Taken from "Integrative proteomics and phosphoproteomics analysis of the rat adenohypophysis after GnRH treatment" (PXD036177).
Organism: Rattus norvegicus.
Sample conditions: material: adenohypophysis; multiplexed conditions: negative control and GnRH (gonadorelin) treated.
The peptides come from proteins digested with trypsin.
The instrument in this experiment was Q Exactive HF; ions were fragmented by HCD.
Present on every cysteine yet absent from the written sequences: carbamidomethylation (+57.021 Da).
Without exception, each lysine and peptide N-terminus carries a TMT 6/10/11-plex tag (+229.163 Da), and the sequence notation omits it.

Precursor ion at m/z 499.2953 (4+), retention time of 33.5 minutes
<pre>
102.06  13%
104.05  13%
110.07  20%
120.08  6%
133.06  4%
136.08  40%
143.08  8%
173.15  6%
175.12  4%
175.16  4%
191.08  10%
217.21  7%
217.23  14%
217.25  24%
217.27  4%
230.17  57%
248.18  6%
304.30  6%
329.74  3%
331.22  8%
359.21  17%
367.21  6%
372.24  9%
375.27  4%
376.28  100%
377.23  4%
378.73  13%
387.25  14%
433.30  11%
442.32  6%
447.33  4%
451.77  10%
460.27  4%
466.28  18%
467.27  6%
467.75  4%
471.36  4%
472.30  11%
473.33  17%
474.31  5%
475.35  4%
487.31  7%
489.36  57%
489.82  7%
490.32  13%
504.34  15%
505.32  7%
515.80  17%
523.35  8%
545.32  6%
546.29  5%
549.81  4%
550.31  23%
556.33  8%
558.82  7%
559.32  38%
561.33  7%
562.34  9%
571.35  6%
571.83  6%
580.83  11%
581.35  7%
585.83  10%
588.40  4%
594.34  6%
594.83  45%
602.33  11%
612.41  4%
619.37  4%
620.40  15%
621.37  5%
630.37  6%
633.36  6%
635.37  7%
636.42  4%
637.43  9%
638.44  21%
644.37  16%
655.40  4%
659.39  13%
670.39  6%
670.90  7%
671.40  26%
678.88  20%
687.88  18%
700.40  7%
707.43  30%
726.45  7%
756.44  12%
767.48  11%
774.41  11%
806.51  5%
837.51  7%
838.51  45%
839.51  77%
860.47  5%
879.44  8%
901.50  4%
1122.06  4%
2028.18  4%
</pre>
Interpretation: AKDEQSAVSMLK
Est. probability: 99%
Mods: only the fixed ones
Formula: C78[13C]12H155N18[15N]3O26S
Theoretical neutral mass: 1993.1486 Da
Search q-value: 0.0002
Source protein: Spectrin beta chain (Sptbn1, A6JQC5)
Protein positions: 1621-1632
Residues the ladder does not order: A1-K2
Marked peaks:
102.06	immonium E
104.05	immonium M
230.17	cleaved tag
329.74	b2^2+
376.28	y1
387.25	b3^2+
451.77	b4^2+
489.36	y2
515.80	b5^2+
550.31	b6-H2O^2+
559.32	b6^2+
585.83	b7-H2O^2+
594.83	b7^2+
602.33	y9-H2O^2+
620.40	y3
635.37	b8-H2O^2+
644.37	b8^2+
678.88	b9-H2O^2+
687.88	b9^2+
707.43	y4
806.51	y5